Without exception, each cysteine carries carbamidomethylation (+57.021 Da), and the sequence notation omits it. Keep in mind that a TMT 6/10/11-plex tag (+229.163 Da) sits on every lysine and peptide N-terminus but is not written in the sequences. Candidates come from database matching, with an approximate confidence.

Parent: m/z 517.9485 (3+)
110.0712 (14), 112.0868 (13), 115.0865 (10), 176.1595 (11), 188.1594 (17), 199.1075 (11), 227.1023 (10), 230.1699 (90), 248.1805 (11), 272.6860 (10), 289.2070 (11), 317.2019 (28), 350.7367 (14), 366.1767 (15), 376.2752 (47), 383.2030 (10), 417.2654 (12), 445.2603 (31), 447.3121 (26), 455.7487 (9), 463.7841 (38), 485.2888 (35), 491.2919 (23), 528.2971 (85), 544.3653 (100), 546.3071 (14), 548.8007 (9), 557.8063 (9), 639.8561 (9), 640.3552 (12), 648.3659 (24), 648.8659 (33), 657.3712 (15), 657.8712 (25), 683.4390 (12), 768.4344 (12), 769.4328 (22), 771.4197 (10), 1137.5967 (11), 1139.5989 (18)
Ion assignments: 376.2752 y1 +K, 447.3121 y2 +A, 544.3653 y3 +P, 272.6860 y3²⁺, 350.7367 y4²⁺ +R, 463.7841 y6²⁺ +PE, 317.2019 b1 +S, 445.2603 b2 +Q, 683.4390 y4-NH3, 528.2971 b3-H3PO4, 455.7487 b6-H3PO4²⁺, 289.2070 a1, 417.2654 a2, 485.2888 p-H3PO4³⁺, 199.1075 internal PE-CO, 227.1023 internal PE, 383.2030 internal PER, 112.0868 Imm-R-NH3, 230.1699 whole tag
Best candidate: SQT[Phospho]PERPAK
Certainty: 0.99
PTMs: phosphorylation on T3 | Chemical formula: C58[13C]8H113N16[15N]2O22P | Calculated monoisotopic mass: 1550.8224 Da | Precursor error: +0.8 ppm | Matched intensity: 65% | Bond coverage: 7 of 8 | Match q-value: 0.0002 | Measured neutral mass: 1550.824 Da

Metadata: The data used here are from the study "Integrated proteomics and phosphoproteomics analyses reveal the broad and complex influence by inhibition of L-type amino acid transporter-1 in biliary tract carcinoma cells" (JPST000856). Sample: Homo sapiens. The sample: strain: KKU-100; material: biliary tract cancer cells; extract: IMAC phosphopeptide enrichment. The proteins underwent trypsin digestion. MS used: Q Exactive.